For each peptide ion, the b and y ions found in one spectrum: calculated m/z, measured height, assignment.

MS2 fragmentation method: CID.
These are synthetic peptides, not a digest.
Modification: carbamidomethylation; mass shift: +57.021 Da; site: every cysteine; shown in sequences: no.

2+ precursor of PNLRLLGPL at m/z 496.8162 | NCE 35
707.456 ... 100 (b(6))
764.478 ... 54 (b(7))
286.176 ... 44 (y(3))
781.529 ... 39 (y(7))
229.155 ... 35 (y(2))
668.445 ... 26 (y(6))
431.269 ... 23 (b(8)^2)
895.572 ... 21 (y(8))
481.288 ... 19 (b(4))
594.372 ... 15 (b(5))
212.103 ... 14 (b(2))
382.742 ... 10 (b(7)^2)
399.260 ... 9 (y(4))
325.187 ... 6 (b(3))
391.268 ... 4 (y(7)^2)
448.290 ... 4 (y(8)^2)
512.344 ... 4 (y(5))
297.690 ... 3 (b(5)^2)
861.531 ... 3 (b(8))
354.232 ... 2 (b(6)^2)

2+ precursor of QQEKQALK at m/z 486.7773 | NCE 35
587.388 ... 100 (y(5))
413.725 ... 97 (b(7)^2)
716.430 ... 76 (y(6))
826.442 ... 72 (b(7))
459.293 ... 62 (y(4))
147.113 ... 45 (y(1))
331.234 ... 41 (y(3))
386.167 ... 28 (b(3))
422.748 ... 28 (y(7)^2)
260.197 ... 24 (y(2))
257.124 ... 17 (b(2))
357.182 ... 14 (b(6)^2)
844.489 ... 14 (y(7))
358.719 ... 10 (y(6)^2)
713.358 ... 10 (b(6))
294.197 ... 7 (y(5)^2)
514.262 ... 7 (b(4))
642.321 ... 7 (b(5))
230.150 ... 3 (y(4)^2)

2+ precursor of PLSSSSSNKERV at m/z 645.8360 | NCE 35
540.768 ... 100 (y(10)^2)
597.310 ... 74 (y(11)^2)
1080.528 ... 64 (y(10))
587.297 ... 18 (b(11)^2)
993.496 ... 17 (y(9))
819.432 ... 15 (y(7))
906.464 ... 11 (y(8))
497.252 ... 9 (y(9)^2)
1193.612 ... 7 (y(11))
274.187 ... 6 (y(2))
453.736 ... 6 (y(8)^2)
472.240 ... 6 (b(5))
559.272 ... 5 (b(6))
211.144 ... 4 (b(2))
531.325 ... 4 (y(4))
732.400 ... 4 (y(6))
298.176 ... 3 (b(3))
645.368 ... 3 (y(5))
646.304 ... 3 (b(7))
888.442 ... 2 (b(9))

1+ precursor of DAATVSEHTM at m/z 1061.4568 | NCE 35
912.406 ... 100 (b(9))
811.358 ... 67 (b(8))
946.430 ... 25 (y(9))
604.240 ... 24 (y(5))
388.165 ... 14 (y(3))
804.356 ... 11 (y(7))
875.393 ... 11 (y(8))
703.308 ... 9 (y(6))
517.208 ... 4 (y(4))
674.299 ... 2 (b(7))

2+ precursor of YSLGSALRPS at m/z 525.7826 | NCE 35
687.378 ... 100 (y(7))
508.240 ... 59 (b(5))
472.288 ... 31 (y(4))
473.261 ... 30 (b(9)^2)
848.462 ... 23 (b(8))
203.103 ... 21 (y(2))
543.325 ... 20 (y(5))
630.357 ... 20 (y(6))
800.462 ... 17 (y(8))
359.204 ... 11 (y(3))
424.735 ... 7 (b(8)^2)
251.103 ... 6 (b(2))
400.735 ... 6 (y(8)^2)
421.208 ... 6 (b(4))
692.361 ... 6 (b(7))
444.251 ... 5 (y(9)^2)
579.277 ... 5 (b(6))
887.495 ... 4 (y(9))
364.187 ... 3 (b(3))
945.515 ... 2 (b(9))
315.682 ... 1 (y(6)^2)
344.193 ... 1 (y(7)^2)

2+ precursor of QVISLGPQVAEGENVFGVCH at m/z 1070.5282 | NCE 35
1599.722 ... 100 (y(15))
1218.521 ... 92 (y(11))
1018.441 ... 63 (y(9))
1542.701 ... 54 (y(14))
900.423 ... 47 (y(17)^2)
1147.484 ... 43 (y(10))
619.266 ... 35 (y(5))
832.377 ... 28 (y(7))
956.965 ... 25 (y(18)^2)
856.907 ... 23 (y(16)^2)
472.197 ... 21 (y(4))
800.365 ... 21 (y(15)^2)
1799.838 ... 20 (y(17))
1317.589 ... 18 (y(12))
771.854 ... 17 (y(14)^2)
922.536 ... 15 (b(9))
1521.791 ... 11 (b(15))
1712.806 ... 11 (y(16))
718.334 ... 10 (y(6))
1122.615 ... 10 (b(11))
1308.679 ... 8 (b(13))
1668.859 ... 8 (b(16))
1824.949 ... 8 (b(18))
993.573 ... 7 (b(10))
598.356 ... 6 (b(6))
961.420 ... 6 (y(8))
316.107 ... 5 (y(2))
541.334 ... 5 (b(5))
695.409 ... 5 (b(7))
341.218 ... 4 (b(3))
428.250 ... 4 (b(4))
1422.722 ... 4 (b(14))
823.467 ... 3 (b(8))
1006.499 ... 3 (y(19)^2)
1984.980 ... 3 (b(19))
415.176 ... 2 (y(3))
1179.637 ... 2 (b(12))
1445.648 ... 2 (y(13))
1725.881 ... 2 (b(17))
1912.922 ... 2 (y(18))

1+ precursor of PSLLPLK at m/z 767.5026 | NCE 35
357.250 ... 100 (y(3))
411.260 ... 14 (b(4))
621.397 ... 14 (b(6))
298.176 ... 12 (b(3))
470.334 ... 12 (y(4))
508.313 ... 8 (b(5))
583.418 ... 8 (y(5))
260.197 ... 2 (y(2))
670.450 ... 2 (y(6))

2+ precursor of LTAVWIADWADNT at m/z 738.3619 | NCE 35
721.279 ... 100 (y(6))
684.408 ... 98 (b(6))
792.316 ... 83 (y(7))
905.400 ... 49 (y(8))
1091.479 ... 49 (y(9))
571.324 ... 47 (b(5))
755.445 ... 40 (b(7))
1056.551 ... 38 (b(9))
870.472 ... 36 (b(8))
385.245 ... 34 (b(4))
606.252 ... 28 (y(5))
1127.588 ... 21 (b(10))
1242.615 ... 17 (b(11))
420.173 ... 11 (y(4))
349.135 ... 6 (y(3))
286.176 ... 4 (b(3))
1190.548 ... 4 (y(10))
1356.658 ... 4 (b(12))

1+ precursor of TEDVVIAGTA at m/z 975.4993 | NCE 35
886.452 ... 100 (b(9))
728.383 ... 34 (b(7))
657.345 ... 26 (b(6))
785.404 ... 23 (b(8))
544.261 ... 8 (b(5))
432.245 ... 5 (y(5))
531.314 ... 3 (y(6))
630.382 ... 3 (y(7))
346.124 ... 2 (b(3))
445.193 ... 2 (b(4))
745.409 ... 2 (y(8))

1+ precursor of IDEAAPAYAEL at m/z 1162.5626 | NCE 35
663.335 ... 100 (y(6))
1031.468 ... 78 (b(10))
902.425 ... 47 (b(9))
831.388 ... 41 (b(8))
734.372 ... 17 (y(7))
668.325 ... 7 (b(7))
805.409 ... 4 (y(8))
1049.479 ... 3 (y(10))
332.182 ... 2 (y(3))
495.245 ... 2 (y(4))
934.452 ... 2 (y(9))
500.235 ... 1 (b(5))
597.288 ... 1 (b(6))

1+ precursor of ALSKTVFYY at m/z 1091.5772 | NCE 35
910.503 ... 100 (b(8))
747.440 ... 46 (b(7))
600.372 ... 28 (b(6))
907.456 ... 11 (y(7))
501.303 ... 9 (b(5))
820.424 ... 7 (y(6))
400.255 ... 3 (b(4))
692.329 ... 2 (y(5))
345.145 ... 1 (y(2))

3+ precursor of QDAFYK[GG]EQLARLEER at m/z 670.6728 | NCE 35
774.910 ... 100 (y(11)^2)
572.309 ... 51 (y(9)^2)
693.378 ... 50 (y(10)^2)
883.963 ... 26 (y(13)^2)
304.162 ... 23 (y(2))
848.444 ... 17 (y(12)^2)
507.788 ... 16 (y(8)^2)
443.759 ... 13 (y(7)^2)
387.217 ... 4 (y(6)^2)
498.725 ... 3 (b(7)^2)
546.288 ... 3 (y(4))
853.928 ... 3 (b(13)^2)
315.130 ... 2 (b(3))
351.698 ... 2 (y(5)^2)
462.198 ... 2 (b(4))
619.296 ... 2 (b(9)^2)
654.815 ... 2 (b(10)^2)
918.450 ... 2 (b(14)^2)
941.476 ... 2 (y(14)^2)
244.093 ... 1 (b(2))
433.204 ... 1 (y(3))
625.262 ... 1 (b(5))
732.865 ... 1 (b(11)^2)